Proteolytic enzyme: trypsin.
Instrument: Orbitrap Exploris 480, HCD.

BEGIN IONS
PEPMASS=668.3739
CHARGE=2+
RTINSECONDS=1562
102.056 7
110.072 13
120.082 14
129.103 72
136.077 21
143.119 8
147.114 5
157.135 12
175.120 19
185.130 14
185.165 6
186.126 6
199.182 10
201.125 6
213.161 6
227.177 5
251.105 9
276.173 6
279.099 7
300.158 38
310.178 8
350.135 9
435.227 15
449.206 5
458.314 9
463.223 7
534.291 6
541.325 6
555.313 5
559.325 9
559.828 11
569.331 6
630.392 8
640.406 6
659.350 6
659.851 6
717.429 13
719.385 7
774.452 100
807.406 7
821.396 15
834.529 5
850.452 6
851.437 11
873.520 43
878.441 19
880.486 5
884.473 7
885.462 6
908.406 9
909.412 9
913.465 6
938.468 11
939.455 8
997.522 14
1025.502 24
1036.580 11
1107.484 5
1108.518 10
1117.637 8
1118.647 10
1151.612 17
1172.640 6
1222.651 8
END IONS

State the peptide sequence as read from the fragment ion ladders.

A precursor at m/z 668.3739 with charge 2+ means a neutral mass of 1334.733 Da.

Here is the y series, read from the C-terminus and starting from water plus a proton (19.018):
y1 175.120: +156.102 = R
y ion 458.314: +283.194 = an unassigned stretch
y ion 630.392: +172.078 = tentatively A + T, order unknown
y ion 717.429: +87.037 = S
y ion 774.452: +57.023 = G
y ion 873.520: +99.068 = V
y ion 1036.580: +163.060 = Y
y ion 1151.612: +115.032 = D
y ion 1222.651: +71.039 = A
Delta (MH+ - last y): 113.09 = L/I

b ions, from the N-terminus, starting at a proton (1.007):
b2 185.130: +184.123 = tentatively A + L/I, order unknown
b3 300.158: +115.028 = D
b4 463.223: +163.065 = Y
b ion 807.406: +344.183 = an unassigned stretch
b ion 878.441: +71.035 = A

Across the two ladders, b 807.406 to the complement of y 630.392: 101.05 = T

Reading, N- to C-terminus: LADYVGSTA[283.194 Da]R (unresolved stretches are given as masses). Each L may be isoleucine.

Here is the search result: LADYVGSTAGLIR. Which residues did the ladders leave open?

GLI weighs 283.190, for the gap of 283.194.
Peptide mass: 1334.719 Da (calculated).

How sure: 0.99
Peak labels: 136.077 immonium Y, 157.135 a2, 175.120 y1, 185.130 b2, 199.182 int LI-CO, 227.177 int LI, 251.105 int DY-CO, 279.099 int DY, 300.158 b3, 350.135 int ADY, 435.227 a4, 449.206 int ADYV, 458.314 y4, 463.223 b4, 630.392 y6, 659.851 precursor-NH3 2+, 717.429 y7, 774.452 y8, 807.406 b8, 873.520 y9, 878.441 b9, 1036.580 y10, 1151.612 y11, 1222.651 y12